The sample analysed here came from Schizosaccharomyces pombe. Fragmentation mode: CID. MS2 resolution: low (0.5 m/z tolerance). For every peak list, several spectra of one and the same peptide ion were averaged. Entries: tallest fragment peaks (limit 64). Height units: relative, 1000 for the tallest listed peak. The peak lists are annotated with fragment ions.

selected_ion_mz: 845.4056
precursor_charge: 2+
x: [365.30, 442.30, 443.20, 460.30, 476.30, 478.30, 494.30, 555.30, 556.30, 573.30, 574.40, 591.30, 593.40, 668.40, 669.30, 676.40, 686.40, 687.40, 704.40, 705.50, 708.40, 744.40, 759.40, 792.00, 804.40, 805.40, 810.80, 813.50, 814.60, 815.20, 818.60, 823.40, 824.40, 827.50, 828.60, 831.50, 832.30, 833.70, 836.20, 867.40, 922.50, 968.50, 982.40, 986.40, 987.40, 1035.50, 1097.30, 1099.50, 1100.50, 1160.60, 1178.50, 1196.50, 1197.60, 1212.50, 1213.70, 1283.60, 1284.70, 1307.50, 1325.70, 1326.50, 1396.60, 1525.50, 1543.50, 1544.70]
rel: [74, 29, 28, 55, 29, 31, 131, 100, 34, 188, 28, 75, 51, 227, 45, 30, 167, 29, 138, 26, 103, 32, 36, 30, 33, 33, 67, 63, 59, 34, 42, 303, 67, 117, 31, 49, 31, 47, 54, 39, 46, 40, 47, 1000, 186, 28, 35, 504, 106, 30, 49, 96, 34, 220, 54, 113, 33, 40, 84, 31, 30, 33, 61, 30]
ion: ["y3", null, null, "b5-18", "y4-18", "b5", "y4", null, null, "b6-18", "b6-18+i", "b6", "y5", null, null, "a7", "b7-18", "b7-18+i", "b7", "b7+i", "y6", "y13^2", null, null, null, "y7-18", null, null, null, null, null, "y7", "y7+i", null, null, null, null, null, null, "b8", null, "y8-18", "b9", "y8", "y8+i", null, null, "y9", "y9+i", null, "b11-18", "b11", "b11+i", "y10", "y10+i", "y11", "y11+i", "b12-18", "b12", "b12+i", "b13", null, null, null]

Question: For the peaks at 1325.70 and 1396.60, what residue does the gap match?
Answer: Observed difference: 70.90. Matching residue: alanine (A). Residue mass: 71.04.

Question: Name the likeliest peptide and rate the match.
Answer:
* TTGFALIYDDVEAM[Oxidation]K [0.99]